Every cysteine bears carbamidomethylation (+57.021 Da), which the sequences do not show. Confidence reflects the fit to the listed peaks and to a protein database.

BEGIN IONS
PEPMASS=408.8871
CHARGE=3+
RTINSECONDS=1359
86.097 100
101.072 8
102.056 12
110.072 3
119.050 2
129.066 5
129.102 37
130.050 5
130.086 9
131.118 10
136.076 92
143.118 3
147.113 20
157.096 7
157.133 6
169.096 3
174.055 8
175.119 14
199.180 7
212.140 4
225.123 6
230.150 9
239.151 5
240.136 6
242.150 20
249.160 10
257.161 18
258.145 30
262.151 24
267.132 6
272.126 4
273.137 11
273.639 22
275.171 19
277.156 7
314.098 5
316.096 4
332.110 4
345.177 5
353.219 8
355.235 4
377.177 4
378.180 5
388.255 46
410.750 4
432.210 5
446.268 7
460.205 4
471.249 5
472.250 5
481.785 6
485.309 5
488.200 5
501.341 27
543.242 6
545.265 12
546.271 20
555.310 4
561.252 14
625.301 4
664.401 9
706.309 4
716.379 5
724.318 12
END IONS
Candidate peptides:
#1 TKDSEYLLQK (99%)
Theoretical neutral mass: 1223.6398 Da; Matched intensity: 68%; Protein match: Small ribosomal subunit protein uS4 (rpsD, Q0RRP4); Protein positions: 48-57; Order not shown by the fragments: T1-K2
Identified fragments:
  86.097 immonium L/I
  101.072 immonium Q
  102.056 immonium E
  129.102 y1-H2O+
  130.086 y1-NH3+
  136.076 immonium Y
  147.113 y1+
  212.140 b2-H2O+
  230.150 b2+
  242.150 internal LQ
  249.160 internal YL-CO
  257.161 y2-H2O+
  258.145 y2-NH3+
  272.126 b5-H2O++
  275.171 y2+
  277.156 internal YL
  314.098 internal DSE-H2O
  332.110 internal DSE
  345.177 b3+
  355.235 internal LLQ
  388.255 y3+
  432.210 b4+
  460.205 internal KDSE
  501.341 y4+
  543.242 b5-H2O+
  561.252 b5+
  664.401 y5+
  706.309 b6-H2O+
  724.318 b6+

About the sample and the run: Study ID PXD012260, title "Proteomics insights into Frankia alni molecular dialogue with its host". The sample is from Frankia alni ACN14a. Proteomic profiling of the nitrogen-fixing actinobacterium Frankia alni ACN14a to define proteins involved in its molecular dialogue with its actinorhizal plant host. The sample: strain: ACN14a. Proteins were subjected to digestion with trypsin. Instrument = Q Exactive.